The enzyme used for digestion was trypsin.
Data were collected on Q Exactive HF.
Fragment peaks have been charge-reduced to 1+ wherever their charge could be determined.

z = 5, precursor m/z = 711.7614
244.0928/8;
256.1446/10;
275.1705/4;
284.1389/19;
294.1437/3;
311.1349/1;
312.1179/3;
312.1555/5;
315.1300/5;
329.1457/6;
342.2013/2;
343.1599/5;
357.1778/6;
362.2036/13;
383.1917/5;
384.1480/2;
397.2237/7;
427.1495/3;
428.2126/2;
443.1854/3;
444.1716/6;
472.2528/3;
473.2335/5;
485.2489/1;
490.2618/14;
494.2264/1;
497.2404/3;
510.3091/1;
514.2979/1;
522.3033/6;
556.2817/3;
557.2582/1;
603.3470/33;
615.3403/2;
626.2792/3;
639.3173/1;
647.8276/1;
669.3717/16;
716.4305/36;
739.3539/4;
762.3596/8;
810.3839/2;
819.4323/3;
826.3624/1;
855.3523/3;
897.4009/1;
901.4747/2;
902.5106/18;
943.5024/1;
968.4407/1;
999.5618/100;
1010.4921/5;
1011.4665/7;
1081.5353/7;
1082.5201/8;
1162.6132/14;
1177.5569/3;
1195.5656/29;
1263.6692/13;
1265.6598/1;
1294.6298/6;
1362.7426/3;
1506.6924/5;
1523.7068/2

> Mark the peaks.
y3 (275.17), y4 (362.20), y5 (490.26), y6 (603.35), y7 (716.43), y8 (902.51), y9 (999.56), y10 (1162.61), y11 (1263.67), y12 (1362.74), b5 (522.30), b6 (669.37), b9 (1010.49), b10 (1081.54), b11 (1195.57), b12 (1294.63), b12^2+ (647.83), b14 (1523.71), b14^2+ (762.36), y5-H2O (472.25), y5-NH3 (473.23), b11-H2O (1177.56), b12-NH3^2+ (639.32), b14-NH3 (1506.69), b15-NH3^2+ (810.38), int. DQ (244.09), int. PW-CO (256.14), int. PW (284.14), int. DQA (315.13), int. VND (329.15), int. DIL (342.20), int. NDI (343.16), int. LDQ (357.18), int. PWL (397.22), int. LDQA (428.21), int. NVND (443.19), int. DQAE (444.17), int. SLHF (485.25), int. PWLL (510.31), int. PEDANV (626.28)

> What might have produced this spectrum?
LASLHFPEDANVNDILDQAEVTYPWLLQSGAK 0.99